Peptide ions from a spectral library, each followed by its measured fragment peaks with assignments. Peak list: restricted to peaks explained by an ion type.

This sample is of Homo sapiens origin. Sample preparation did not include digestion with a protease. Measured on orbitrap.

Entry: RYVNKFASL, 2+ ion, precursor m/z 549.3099
84.081 278 immonium K-NH3
86.097 247 immonium L/I
120.082 504 immonium F
131.082 42 int. AS-CO
132.103 134 y1
136.076 64 immonium Y
159.077 111 int. AS
191.118 87 int. FA-CO
201.124 74 y2-H2O
219.113 64 int. FA
219.135 269 y2
272.162 36 y3-H2O
290.173 35 y3
306.145 32 int. FAS
320.174 42 b2
322.189 48 b5-H2O++
322.680 84 b5-NH3++
391.248 48 a3
404.728 228 b6++
419.242 121 b3
431.731 49 b7-NH3++
440.247 337 b7++
461.254 60 int. NKFA
483.764 94 b8++
533.285 239 b4
540.304 91 parent-H2O++
540.796 60 parent-NH3++
644.359 52 b5-NH3
661.380 384 b5
780.456 138 a6
790.440 999 b6-H2O
808.446 147 b6
851.490 126 a7
879.484 129 b7
948.509 135 b8-H2O
Posterior probability: 99%